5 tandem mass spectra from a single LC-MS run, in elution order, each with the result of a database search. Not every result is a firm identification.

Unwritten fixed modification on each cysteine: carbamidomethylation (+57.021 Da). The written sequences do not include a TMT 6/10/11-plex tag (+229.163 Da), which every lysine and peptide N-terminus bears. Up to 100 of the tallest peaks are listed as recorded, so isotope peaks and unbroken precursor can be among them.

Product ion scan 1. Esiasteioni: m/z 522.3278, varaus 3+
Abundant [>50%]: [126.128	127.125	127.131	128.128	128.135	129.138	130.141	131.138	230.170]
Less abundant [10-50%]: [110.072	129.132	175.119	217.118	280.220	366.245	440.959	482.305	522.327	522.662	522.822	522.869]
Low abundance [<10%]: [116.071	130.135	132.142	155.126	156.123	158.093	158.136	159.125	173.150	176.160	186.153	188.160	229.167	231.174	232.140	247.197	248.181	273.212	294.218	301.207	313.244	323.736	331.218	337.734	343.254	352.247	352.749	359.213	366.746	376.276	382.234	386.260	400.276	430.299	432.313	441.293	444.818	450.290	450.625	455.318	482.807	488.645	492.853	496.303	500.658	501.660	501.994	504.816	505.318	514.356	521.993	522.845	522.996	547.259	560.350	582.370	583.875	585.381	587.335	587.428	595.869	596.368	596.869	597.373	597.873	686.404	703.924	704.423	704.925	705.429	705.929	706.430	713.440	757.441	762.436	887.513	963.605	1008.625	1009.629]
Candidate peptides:
#1 KSGPYKPT, probability 65%
Annotated peaks: 230.17 whole tag, 129.14 reporter ion, 127.13 reporter ion, 131.14 reporter ion, 128.13 reporter ion, 127.13 reporter ion, 128.14 reporter ion, 126.13 reporter ion, 130.14 reporter ion, 522.33 parent+++, 217.12 y2, 522.66 parent+++ M+1, 129.13 reporter ion, 366.25 b3++, 130.14 reporter ion, 294.22 b1++, 337.73 b2++, 496.30 b5++, 231.17 whole tag M+1, 587.43 b1, 132.14 reporter ion M+1, 366.75 b3++ M+1

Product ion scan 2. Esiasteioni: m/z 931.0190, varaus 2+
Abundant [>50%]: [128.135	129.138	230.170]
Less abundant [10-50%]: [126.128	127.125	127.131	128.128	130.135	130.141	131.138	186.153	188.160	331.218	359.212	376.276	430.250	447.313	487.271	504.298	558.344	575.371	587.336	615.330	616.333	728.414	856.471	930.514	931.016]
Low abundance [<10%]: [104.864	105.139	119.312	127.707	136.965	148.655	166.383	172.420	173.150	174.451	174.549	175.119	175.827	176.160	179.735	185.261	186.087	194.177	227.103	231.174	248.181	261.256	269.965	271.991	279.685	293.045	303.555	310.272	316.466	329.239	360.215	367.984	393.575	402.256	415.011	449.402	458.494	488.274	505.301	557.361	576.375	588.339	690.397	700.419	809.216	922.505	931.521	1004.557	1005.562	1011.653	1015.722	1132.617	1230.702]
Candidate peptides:
#1 EAGQLQGGSIDQAK via the M+1 peak, probability 99%
Annotated peaks: 230.17 whole tag, 129.14 reporter ion, 128.14 reporter ion, 359.21 b1, 128.13 reporter ion, 131.14 reporter ion, 127.13 reporter ion, 127.13 reporter ion, 130.14 reporter ion, 615.33 b4, 126.13 reporter ion, 376.28 y1, 575.37 y3, 331.22 a1, 487.27 b3, 430.25 b2, 931.02 parent++ M+1, 587.34 a4, 447.31 y2, 558.34 y3-NH3, 930.51 parent++, 728.41 b5, 616.33 b4 M+1, 130.14 reporter ion, 856.47 b6, 576.38 y3 M+1, 1004.56 y8, 700.42 a5, 231.17 whole tag M+1, 360.22 b1 M+1, 402.26 a2, 690.40 y4, 588.34 a4 M+1, 557.36 y3-H2O, 1005.56 y8 M+1, 488.27 b3 M+1, 931.52 parent++ M+2, 1132.62 y9, 186.09 GQ internal

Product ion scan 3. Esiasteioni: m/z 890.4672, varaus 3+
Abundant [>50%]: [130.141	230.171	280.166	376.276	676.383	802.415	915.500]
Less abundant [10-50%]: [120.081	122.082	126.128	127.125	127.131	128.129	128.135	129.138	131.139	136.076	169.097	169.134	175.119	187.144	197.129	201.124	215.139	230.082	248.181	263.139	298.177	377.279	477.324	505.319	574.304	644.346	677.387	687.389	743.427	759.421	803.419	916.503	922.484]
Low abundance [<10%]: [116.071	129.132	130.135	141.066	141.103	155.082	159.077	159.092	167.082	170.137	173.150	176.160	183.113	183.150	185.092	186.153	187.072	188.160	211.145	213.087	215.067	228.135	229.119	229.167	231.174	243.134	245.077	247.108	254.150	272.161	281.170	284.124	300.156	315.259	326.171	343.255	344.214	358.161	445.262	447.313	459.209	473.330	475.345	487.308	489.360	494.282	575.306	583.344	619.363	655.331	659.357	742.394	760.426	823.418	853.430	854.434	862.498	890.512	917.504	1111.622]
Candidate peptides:
#1 NTEIDLPVTLEDLYM[Oxidation]GNEK via the M+1 peak, probability 99%
Annotated peaks: 230.17 whole tag, 376.28 y1, 802.42 b5, 915.50 b6, 280.17 PVT-H2O internal, 676.38 y4, 130.14 reporter ion, 128.14 reporter ion, 128.13 reporter ion, 127.13 reporter ion, 127.13 reporter ion, 131.14 reporter ion, 129.14 reporter ion, 574.30 b3, 916.50 b6 M+1, 136.08 immonium Y, 803.42 b5 M+1, 126.13 reporter ion, 505.32 y2, 298.18 PVT internal, 759.42 y5-CH4SO, 677.39 y4 M+1, 377.28 y1 M+1, 922.48 y6-CH4SO, 687.39 b4, 655.33 PVTLED internal, 619.36 y3, 487.31 y2-H2O, 344.21 b1, 129.13 reporter ion, 1111.62 b8, 659.36 y4-NH3, 130.14 reporter ion, 281.17 PVT-H2O internal M+1, 231.17 whole tag M+1, 459.21 TEID internal, 358.16 EID internal, 575.31 b3 M+1, 445.26 b2, 823.42 y5, 760.43 y5-CH4SO M+1, 326.17 DLP internal, 917.50 b6 M+2

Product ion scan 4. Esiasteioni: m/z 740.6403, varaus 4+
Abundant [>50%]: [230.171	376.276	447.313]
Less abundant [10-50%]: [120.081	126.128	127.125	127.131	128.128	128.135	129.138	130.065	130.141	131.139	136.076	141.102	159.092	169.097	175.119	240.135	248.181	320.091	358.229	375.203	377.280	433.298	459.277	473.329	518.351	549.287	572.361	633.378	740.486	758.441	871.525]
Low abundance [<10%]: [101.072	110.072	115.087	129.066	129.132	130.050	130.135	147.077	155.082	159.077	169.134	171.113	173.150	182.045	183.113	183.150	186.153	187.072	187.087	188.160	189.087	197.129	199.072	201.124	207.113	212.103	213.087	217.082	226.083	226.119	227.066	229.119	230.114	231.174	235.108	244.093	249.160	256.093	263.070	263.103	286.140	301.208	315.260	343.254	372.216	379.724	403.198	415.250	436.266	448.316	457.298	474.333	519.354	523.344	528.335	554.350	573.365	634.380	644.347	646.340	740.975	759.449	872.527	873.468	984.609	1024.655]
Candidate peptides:
#1 QTIWLLGDM[Oxidation]YPAAYIDTQDAAK via the M+1 peak, probability 85%
#2 QTIWLLGDMYP[Oxidation]AAYIDTQDAAK via the M+1 peak, probability 5%
These differ only in where the modification sits.
Annotated peaks (best match): 376.28 y1, 230.17 whole tag, 447.31 y2, 128.14 reporter ion, 136.08 immonium Y, 128.13 reporter ion, 518.35 y3, 130.14 reporter ion, 127.13 reporter ion, 127.13 reporter ion, 129.14 reporter ion, 572.36 b3, 126.13 reporter ion, 240.14 PAA internal, 131.14 reporter ion, 758.44 b4, 633.38 y4, 871.53 b5, 159.09 immonium W, 459.28 b2, 377.28 y1 M+1, 320.09 GDM[Oxidation] internal, 358.23 b1, 403.20 YPAA internal, 448.32 y2 M+1, 984.61 b6, 573.37 b3 M+1, 519.35 y3 M+1, 129.13 reporter ion, 130.14 reporter ion, 554.35 b3-H2O, 231.17 whole tag M+1, 101.07 immonium Q, 872.53 b5 M+1, 286.14 LGD internal, 372.22 y5-H2O++, 759.45 b4 M+1, 634.38 y4 M+1

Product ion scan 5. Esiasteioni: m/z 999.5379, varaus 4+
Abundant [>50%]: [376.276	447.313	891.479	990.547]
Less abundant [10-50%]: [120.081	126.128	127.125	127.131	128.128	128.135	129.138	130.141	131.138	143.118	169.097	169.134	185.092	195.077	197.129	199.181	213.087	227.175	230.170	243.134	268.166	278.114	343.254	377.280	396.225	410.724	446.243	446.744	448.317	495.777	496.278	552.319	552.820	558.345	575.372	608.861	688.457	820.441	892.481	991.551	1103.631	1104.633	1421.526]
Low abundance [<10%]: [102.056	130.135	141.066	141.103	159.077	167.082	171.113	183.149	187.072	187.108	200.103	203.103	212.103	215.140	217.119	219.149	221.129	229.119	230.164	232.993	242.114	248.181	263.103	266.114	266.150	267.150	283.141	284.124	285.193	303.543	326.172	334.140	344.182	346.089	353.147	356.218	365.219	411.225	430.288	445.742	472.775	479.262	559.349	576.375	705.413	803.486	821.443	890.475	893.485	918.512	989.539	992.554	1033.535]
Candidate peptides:
#1 ISQFDAVIIETTGLADPAPVAQTFFVDDDIQAK via the M+1 peak, probability 99%
Annotated peaks: 376.28 y1, 990.55 b7, 891.48 b6, 447.31 y2, 120.08 immonium F, 575.37 y3, 230.17 whole tag, 169.13 PV-CO internal, 991.55 b7 M+1, 558.35 b3, 892.48 b6 M+1, 130.14 reporter ion, 197.13 PV internal, 1103.63 b8, 128.14 reporter ion, 127.13 reporter ion, 199.18 II-CO internal, 128.13 reporter ion, 820.44 b5, 131.14 reporter ion, 126.13 reporter ion, 127.13 reporter ion, 185.09 DP-CO internal, 213.09 DP internal, 448.32 y2 M+1, 268.17 APV internal, 1104.63 b8 M+1, 169.10 PA internal, 227.18 II internal, 129.14 reporter ion, 243.13 IE internal, 143.12 AV-CO internal, 343.25 b1, 396.23 PVAQ internal, 688.46 y4, 377.28 y1 M+1, 171.11 AV internal, 992.55 b7 M+2, 263.10 FD internal, 821.44 b5 M+1, 200.10 AQ internal, 326.17 IET-H2O internal, 215.14 IE-CO internal, 141.10 PA-CO internal, 918.51 y6, 1033.54 y7, 159.08 TG internal, 346.09 DDD internal, 576.38 y3 M+1, 365.22 PAPV internal, 356.22 IIE internal, 803.49 y5, 334.14 FDA internal, 229.12 DI internal, 284.12 ADP internal, 130.14 reporter ion, 559.35 b3 M+1, 430.29 b2, 141.07 TG-H2O internal, 102.06 immonium E, 203.10 TT internal, 344.18 IET internal, 266.15 PAP internal, 705.41 b4, 893.49 b6 M+2, 187.07 DA internal

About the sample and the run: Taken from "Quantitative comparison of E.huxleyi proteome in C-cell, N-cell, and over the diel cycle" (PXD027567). This sample is of Emiliania huxleyi origin. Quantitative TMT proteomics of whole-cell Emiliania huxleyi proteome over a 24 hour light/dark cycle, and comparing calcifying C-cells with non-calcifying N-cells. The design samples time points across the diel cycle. Digestion was done with trypsin. Acquisition: HCD on Q Exactive HF.